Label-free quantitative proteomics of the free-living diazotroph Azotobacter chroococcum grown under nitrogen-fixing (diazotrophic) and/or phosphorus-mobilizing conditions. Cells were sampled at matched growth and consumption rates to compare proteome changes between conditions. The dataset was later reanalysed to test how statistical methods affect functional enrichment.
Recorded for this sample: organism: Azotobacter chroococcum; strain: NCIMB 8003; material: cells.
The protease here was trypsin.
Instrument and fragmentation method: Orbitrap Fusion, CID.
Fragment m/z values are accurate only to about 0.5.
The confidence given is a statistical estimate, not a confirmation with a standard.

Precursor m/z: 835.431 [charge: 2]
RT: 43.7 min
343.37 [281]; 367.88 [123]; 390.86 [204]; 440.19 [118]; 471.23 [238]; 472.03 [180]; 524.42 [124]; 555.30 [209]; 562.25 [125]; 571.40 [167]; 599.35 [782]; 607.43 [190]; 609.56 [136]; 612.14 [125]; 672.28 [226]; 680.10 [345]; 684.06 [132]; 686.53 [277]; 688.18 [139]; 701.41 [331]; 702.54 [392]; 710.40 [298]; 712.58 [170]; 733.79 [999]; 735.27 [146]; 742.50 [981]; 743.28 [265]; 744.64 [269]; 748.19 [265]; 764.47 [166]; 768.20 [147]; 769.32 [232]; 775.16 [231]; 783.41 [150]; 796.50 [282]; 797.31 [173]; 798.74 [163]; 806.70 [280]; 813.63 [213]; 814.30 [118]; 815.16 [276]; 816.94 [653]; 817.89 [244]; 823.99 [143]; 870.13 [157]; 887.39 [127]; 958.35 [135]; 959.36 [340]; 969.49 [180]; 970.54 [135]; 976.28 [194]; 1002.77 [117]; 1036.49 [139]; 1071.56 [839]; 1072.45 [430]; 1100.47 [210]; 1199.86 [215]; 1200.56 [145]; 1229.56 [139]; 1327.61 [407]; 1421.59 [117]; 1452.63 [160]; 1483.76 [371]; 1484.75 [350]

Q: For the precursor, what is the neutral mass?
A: In daltons, 1668.847, from (m/z − 1.00728) × 2.

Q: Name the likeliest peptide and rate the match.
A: AIQEQMEQIQQRPA
P(correct): 99%
Alternatives: none

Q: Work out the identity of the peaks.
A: y3 = 343.37; y4 = 471.23; y5 = 599.35; y6 = 712.58; y8 = 969.49; y9 = 1100.47; b6 = 701.41; b8 = 958.35; b9 = 1071.56; b11 = 1327.61; b12 = 1483.76; b12²⁺ = 742.50; y8 13C = 970.54; b9 13C = 1072.45; b12 13C = 1484.75

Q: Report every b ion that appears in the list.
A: b6, b8, b9, b11 and b12.

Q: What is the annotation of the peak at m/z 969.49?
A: The m/z 969.49 peak is y8, meaning the last 8 residues (EQIQQRPA), charge 1+.